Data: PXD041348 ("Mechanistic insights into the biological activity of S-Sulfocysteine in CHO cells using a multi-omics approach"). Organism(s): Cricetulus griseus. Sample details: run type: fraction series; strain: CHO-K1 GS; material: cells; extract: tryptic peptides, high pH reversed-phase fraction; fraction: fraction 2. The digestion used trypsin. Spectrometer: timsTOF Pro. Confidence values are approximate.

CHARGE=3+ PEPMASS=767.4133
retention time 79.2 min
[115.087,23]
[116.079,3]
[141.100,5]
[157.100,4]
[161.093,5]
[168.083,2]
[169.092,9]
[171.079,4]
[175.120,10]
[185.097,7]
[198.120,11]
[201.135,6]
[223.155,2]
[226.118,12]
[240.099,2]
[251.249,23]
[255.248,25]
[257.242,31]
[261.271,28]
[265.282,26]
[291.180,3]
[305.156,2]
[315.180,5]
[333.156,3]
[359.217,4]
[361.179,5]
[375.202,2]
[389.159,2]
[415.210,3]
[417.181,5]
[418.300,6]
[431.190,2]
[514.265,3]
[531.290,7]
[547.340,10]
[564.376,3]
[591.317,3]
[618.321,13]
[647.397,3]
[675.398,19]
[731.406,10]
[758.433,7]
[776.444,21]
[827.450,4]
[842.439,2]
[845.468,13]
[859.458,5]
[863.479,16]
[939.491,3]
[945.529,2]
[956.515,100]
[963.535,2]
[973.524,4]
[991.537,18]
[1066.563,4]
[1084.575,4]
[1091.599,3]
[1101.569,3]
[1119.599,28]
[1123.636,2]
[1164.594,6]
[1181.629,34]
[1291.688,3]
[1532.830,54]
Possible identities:
1. (tmtpro)-LEQTSQQPQPQLSPATSR, probability 0.99
Formula: C91[13C]7H163N27[15N]2O34
Calculated mass: 2299.2093 Da
Precursor mass error: +3.8 ppm
Bonds covered: 14 of 17
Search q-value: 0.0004
Neutral mass: 2299.218 Da
Order taken from the database: P14-S17
Interpreted peaks:
[115.087,23] "?"
[116.079,3] "?"
[141.100,5] "?"
[157.100,4] "?"
[161.093,5] "?"
[168.083,2] "?"
[169.092,9] "?"
[171.079,4] "?"
[175.120,10] "y1"
[185.097,7] "?"
[198.120,11] "?"
[201.135,6] "?"
[223.155,2] "?"
[226.118,12] "internal QP"
[240.099,2] "?"
[251.249,23] "?"
[255.248,25] "?"
[257.242,31] "?"
[261.271,28] "?"
[265.282,26] "?"
[291.180,3] "?"
[305.156,2] "?"
[315.180,5] "?"
[333.156,3] "?"
[359.217,4] "?"
[361.179,5] "?"
[375.202,2] "?"
[389.159,2] "?"
[415.210,3] "?"
[417.181,5] "?"
[418.300,6] "b1"
[431.190,2] "?"
[514.265,3] "y5-NH3"
[531.290,7] "y5"
[547.340,10] "b2"
[564.376,3] "?"
[591.317,3] "y11++"
[618.321,13] "y6"
[647.397,3] "a3"
[675.398,19] "b3"
[731.406,10] "y7"
[758.433,7] "b4-H2O"
[776.444,21] "b4"
[827.450,4] "?"
[842.439,2] "y8-NH3"
[845.468,13] "b5-H2O"
[859.458,5] "y8"
[863.479,16] "b5"
[939.491,3] "y9-NH3"
[945.529,2] "?"
[956.515,100] "y9"
[963.535,2] "?"
[973.524,4] "b6-H2O"
[991.537,18] "b6"
[1066.563,4] "y10-H2O"
[1084.575,4] "y10"
[1091.599,3] "a7"
[1101.569,3] "?"
[1119.599,28] "b7"
[1123.636,2] "?"
[1164.594,6] "y11-NH3"
[1181.629,34] "y11"
[1291.688,3] "y12-H2O"
[1532.830,54] "?"